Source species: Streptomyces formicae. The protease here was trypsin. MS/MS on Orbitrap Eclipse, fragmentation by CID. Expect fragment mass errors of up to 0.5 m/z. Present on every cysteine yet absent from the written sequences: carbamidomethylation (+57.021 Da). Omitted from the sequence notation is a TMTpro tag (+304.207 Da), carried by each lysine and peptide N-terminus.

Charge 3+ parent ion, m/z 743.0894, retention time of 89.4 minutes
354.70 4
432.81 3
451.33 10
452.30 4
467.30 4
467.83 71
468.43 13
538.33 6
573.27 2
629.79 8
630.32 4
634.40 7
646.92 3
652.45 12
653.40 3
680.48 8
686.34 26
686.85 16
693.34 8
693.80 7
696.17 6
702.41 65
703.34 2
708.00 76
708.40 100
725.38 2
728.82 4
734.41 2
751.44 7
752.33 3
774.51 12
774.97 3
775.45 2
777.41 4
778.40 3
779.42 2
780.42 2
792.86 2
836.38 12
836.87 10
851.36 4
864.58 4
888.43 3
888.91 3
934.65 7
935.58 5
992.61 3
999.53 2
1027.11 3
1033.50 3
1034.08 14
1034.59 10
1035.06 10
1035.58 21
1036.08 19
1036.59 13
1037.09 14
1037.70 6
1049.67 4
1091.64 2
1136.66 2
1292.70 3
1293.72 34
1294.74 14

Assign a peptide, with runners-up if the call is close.
1) FLDALAGVSDPETKR | confident, 99%

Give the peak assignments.
354.70 = y3^2 | 467.83 = y5^2 | 646.92 = y9^2 | 652.45 = a3 | 680.48 = b3 | 686.85 = b11-18^2 | 708.40 = y3 | 751.44 = b4 | 752.33 = b4+i | 774.51 = y12^2 | 864.58 = b5 | 888.43 = y14^2 | 934.65 = y5 | 992.61 = b7 | 1027.11 = b14^2 | 1049.67 = y6 | 1091.64 = b8 | 1136.66 = y7 | 1292.70 = y9 | 1293.72 = b10 | 1294.74 = b10+i

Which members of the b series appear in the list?
b3, b4, b5, b7, b8, b10 and b14.